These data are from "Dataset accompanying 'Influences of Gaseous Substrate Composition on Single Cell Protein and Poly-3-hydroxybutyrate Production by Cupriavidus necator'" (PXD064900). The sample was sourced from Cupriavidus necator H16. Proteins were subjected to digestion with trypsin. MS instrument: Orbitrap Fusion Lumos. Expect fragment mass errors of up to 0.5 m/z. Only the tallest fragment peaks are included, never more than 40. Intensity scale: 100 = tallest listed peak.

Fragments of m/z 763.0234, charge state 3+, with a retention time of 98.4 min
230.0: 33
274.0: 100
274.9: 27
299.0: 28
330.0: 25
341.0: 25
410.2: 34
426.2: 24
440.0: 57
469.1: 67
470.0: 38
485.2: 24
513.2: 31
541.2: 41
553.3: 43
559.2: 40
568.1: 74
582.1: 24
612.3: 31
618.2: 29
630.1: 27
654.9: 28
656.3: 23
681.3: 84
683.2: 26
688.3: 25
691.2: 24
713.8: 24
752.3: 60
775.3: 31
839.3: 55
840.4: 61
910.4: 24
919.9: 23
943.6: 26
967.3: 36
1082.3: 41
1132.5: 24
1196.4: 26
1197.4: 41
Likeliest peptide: DGTITAASSSSINDGASALVM[+15.9949]M[+15.9949]R, confident
Modified residues: oxidation on M21 and oxidation on M22 | Molecular formula: C90H155N27O38S2 | Monoisotopic mass: 2286.0468 Da | Intensity explained: 47% | Backbone bonds with an ion: 12 of 22 | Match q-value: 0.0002 | Protein match: Acetyl-CoA C-acyltransferase (H16_A0170, Q0KF99) | Taxon: Cupriavidus necator | Neutral mass: 2286.048 Da | Order taken from the database: D1-T3, I4-A6, S8-I12, M21-R23
Fragment annotation: 469.1 -> y3 | 568.1 -> y4 | 681.3 -> y5 | 341.0 -> y5(2+) | 752.3 -> y6 | 839.3 -> y7 | 910.4 -> y8 | 967.3 -> y9 | 1082.3 -> y10 | 1196.4 -> y11 | 274.0 -> b3 | 559.2 -> b6 | 630.1 -> b7 | 541.2 -> b6-H2O